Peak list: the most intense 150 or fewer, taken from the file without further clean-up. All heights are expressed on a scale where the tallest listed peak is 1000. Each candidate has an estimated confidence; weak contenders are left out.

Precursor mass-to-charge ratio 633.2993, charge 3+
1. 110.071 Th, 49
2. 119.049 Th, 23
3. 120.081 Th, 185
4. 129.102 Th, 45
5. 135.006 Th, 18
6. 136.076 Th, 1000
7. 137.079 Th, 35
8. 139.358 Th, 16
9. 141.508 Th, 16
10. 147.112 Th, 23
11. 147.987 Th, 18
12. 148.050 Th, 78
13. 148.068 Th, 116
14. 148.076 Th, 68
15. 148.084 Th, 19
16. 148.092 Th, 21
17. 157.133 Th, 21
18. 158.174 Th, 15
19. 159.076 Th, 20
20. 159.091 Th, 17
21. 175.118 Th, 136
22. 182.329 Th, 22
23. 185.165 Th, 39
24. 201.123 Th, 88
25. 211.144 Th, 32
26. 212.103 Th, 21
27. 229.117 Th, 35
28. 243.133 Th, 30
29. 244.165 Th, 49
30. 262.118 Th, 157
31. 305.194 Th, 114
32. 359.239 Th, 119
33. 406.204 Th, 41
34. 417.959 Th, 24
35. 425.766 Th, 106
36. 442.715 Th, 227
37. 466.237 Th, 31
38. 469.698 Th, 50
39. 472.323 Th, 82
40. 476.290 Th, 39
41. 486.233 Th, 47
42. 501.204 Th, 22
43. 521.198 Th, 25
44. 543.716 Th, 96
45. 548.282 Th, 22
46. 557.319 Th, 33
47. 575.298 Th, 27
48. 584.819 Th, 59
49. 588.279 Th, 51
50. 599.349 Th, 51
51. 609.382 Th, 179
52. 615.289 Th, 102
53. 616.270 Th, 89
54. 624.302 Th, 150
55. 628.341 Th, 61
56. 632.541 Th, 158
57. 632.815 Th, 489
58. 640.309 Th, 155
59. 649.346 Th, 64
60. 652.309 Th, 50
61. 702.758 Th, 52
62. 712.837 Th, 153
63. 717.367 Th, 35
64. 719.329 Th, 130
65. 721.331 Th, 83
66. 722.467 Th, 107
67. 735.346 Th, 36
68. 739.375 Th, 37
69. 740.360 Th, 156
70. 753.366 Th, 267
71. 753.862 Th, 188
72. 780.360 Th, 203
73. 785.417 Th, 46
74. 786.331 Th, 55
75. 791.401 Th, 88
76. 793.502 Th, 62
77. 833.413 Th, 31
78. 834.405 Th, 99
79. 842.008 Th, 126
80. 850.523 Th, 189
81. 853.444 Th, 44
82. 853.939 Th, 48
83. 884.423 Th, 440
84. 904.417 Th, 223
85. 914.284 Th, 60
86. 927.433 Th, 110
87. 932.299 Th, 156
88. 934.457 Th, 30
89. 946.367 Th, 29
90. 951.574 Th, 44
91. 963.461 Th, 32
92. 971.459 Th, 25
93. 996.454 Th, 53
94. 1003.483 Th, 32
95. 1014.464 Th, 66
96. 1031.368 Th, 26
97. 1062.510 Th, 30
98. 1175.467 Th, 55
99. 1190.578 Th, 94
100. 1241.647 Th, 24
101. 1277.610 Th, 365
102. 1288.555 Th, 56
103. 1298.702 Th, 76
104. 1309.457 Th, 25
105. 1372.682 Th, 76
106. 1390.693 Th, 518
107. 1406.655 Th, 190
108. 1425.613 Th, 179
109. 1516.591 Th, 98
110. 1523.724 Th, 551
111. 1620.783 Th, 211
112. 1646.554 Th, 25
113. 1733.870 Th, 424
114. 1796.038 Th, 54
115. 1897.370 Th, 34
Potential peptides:
* LH[Carbamidomethyl]TQDQFSPFSFSSGR [25%]
* [Carbamidomethyl]-LHTQDQFSPFSFSSGR [10%]
* LHTQD[Carbamidomethyl]QFSPFSFSSGR [5%]
The site of the modification is ambiguous.
Measured neutral mass: 1896.876 Da
Annotation, taking the likeliest candidate: immonium H = 110.07 | immonium F = 120.08 | y1 = 175.12 | y4 = 406.20 | y8(2+) = 442.72 | y9(2+) = 486.23 | y11-NH3(2+) = 615.29 | y6 = 640.31 | b5 = 652.31 | b6 = 780.36 | y8 = 884.42 | b7 = 927.43 | y9 = 971.46 | b8-H2O = 996.45 | b8 = 1014.46

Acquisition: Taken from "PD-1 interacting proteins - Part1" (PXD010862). Sample: Mus musculus. Sample conditions: material: CD4+ effector T cells; extract: Strep-Tactin affinity purification of PD-1 complexes. Digestion enzyme: trypsin. Analysis was carried out on Orbitrap Fusion Lumos. The peak lists were processed by MaxQuant, which moves fragments of known charge to their 1+ m/z.